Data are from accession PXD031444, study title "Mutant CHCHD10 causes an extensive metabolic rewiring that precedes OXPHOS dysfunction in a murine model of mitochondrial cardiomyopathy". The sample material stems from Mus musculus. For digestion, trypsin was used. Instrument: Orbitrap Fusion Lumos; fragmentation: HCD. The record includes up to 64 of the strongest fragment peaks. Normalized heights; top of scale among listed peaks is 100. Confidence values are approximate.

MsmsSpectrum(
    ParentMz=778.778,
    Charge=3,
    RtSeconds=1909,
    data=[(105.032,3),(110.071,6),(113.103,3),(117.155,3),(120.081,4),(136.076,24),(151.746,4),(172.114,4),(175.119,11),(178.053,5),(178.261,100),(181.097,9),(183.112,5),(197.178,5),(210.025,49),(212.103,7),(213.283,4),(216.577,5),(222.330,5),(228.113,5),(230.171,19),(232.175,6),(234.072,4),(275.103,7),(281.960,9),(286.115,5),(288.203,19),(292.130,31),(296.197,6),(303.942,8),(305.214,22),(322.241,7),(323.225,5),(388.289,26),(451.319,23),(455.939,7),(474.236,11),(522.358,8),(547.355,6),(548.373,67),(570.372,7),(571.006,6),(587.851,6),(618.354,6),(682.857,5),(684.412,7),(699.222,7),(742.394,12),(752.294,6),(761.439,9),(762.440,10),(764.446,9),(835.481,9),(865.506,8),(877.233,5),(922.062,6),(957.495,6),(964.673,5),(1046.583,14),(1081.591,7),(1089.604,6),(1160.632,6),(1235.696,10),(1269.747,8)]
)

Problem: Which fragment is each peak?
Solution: {"y1": 451.319, "y2": 548.373, "y4": 764.446, "y5": 835.481, "y7": 1046.583, "y8": 1160.632, "y10++": 865.506, "b2": 292.130, "b6": 742.394, "b7++": 587.851, "b2-NH3": 275.103, "b4-H2O": 474.236, "int HK(tmtpro)N": 684.412, "imm. H": 110.071, "imm. Y": 136.076, "intact tag": 305.214}

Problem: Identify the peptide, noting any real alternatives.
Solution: YQLSIHK(tmtpro)NPNASEPK(tmtpro)
ID confidence: very strong
Other candidates: none

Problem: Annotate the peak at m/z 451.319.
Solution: m/z 451.319, ion y1, the last residue (K), charge 1+.